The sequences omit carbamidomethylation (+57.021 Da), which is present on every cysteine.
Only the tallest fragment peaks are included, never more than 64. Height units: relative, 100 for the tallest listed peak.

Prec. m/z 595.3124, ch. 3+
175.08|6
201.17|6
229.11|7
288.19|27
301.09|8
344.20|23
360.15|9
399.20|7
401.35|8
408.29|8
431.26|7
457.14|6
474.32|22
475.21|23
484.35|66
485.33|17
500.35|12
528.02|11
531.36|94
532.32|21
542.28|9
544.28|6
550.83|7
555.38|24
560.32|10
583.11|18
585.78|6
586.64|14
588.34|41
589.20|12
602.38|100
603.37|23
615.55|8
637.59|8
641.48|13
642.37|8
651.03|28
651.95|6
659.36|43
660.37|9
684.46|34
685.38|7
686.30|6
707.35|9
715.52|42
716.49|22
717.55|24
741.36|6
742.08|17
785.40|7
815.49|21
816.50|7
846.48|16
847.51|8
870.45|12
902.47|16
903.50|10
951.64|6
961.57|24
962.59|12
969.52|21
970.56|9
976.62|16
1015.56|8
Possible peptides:
1. LTESLYYVMEAPVLR - 90%
Formula: C82H130N18O24S
Share of listed intensity explained: 30%
Bonds covered: 12 of 14
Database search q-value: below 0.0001
Explained peaks: 175.08 y1, 288.19 y2, 344.20 b3, 399.20 y7-H2O^2+, 408.29 y7^2+, 431.26 b4, 484.35 y4, 544.28 b5, 550.83 b9^2+, 555.38 y5, 615.55 b10^2+, 651.03 b11^2+, 684.46 y6, 685.38 y6 isotope, 707.35 b6, 785.40 y13^2+, 815.49 y7, 816.50 y7 isotope, 870.45 b7, 969.52 b8, 970.56 b8 isotope

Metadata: Biological source: Cutibacterium granulosum DSM 20700. Enzyme used for proteolysis: trypsin. For these measurements the instrument was Orbitrap Fusion Lumos and fragmentation was done by CID. MS2 resolution: low (0.5 m/z tolerance).